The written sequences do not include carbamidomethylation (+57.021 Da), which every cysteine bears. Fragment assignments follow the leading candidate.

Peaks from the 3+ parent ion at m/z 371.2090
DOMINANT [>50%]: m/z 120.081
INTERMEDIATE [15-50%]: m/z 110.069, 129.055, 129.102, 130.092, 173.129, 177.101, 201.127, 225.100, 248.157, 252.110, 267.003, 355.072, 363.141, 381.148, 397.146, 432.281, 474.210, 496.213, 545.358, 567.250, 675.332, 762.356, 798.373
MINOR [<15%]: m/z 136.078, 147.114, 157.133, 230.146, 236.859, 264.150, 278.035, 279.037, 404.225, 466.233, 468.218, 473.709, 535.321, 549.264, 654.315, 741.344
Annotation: 567.250 b6, 129.102 y1-H2O, 496.213 b5, 432.281 y4, 110.069 immonium H, 225.100 b2, 248.157 y2, 545.358 y5, 397.146 b4, 468.218 a5, 230.146 y2-H2O, 147.114 y1
Candidate: SHGDVAIAITK 0.99
Precursor mass error: +1.7 ppm; Intensity explained: 32%; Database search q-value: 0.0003; Neutral mass: 1110.605 Da; Order not fixed by the main ion series: S1-H2, G3-D4, A8-I9

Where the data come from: Organism(s): Cucumis melo var. momordica. Recorded for this sample: material: phloem sap extracellular vesicles. The digestion used trypsin. Instrument | TripleTOF 5600.